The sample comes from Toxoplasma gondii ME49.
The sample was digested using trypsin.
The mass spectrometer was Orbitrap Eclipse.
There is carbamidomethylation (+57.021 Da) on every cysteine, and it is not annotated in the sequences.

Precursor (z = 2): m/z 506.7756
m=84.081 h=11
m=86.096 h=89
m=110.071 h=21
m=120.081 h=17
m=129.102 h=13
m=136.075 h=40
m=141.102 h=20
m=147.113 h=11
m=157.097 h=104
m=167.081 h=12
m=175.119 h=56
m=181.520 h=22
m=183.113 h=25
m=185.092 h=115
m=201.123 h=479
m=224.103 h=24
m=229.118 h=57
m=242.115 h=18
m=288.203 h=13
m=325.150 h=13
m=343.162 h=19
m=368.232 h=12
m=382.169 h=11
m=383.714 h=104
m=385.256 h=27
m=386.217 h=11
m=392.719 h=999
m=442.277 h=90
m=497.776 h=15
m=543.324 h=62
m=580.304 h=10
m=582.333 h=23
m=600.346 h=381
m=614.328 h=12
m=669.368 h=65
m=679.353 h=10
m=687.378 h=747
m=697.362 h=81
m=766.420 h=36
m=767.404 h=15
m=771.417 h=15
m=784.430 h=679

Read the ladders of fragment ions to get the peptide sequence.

The uncharged mass of the precursor at m/z 506.7756 (2+) is 1011.537 Da.

Start at 19.018 (water plus a proton) and follow the y series from the C-terminus:
y1 175.119: +156.101 = R
y2 288.203: +113.084 = L/I
y3 385.256: +97.053 = P
y4 442.277: +57.021 = G
y5 543.324: +101.047 = T
y6 600.346: +57.022 = G
y7 687.378: +87.032 = S
y8 784.430: +97.052 = P
Delta (MH+ - last y): 228.11 = possibly D + L/I, or E + V (order not shown)

The steps fix [228.11 Da]PSGTGPLR, where a mass stands for residues that they leave open. L stands for leucine or isoleucine, which have the same mass.

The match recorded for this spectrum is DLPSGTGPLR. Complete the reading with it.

The gap of 228.11 is DL, calculated 228.111.
Peptide mass: 1011.535 Da (calculated).

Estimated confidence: firm
Explained peaks:
immonium L/I	86.096
internal PS-CO	157.097
internal PS-H2O	167.081
y(1)	175.119
internal PS	185.092
a(2)	201.123
internal PSG-H2O	224.103
b(2)	229.118
internal PSG	242.115
y(2)	288.203
internal PSGT	343.162
y(3)-NH3	368.232
y(8)-H2O++	383.714
y(3)	385.256
y(8)++	392.719
y(4)	442.277
y(5)	543.324
y(6)-H2O	582.333
y(6)	600.346
y(7)-H2O	669.368
y(7)	687.378
y(8)-H2O	766.420
y(8)-NH3	767.404
y(8)	784.430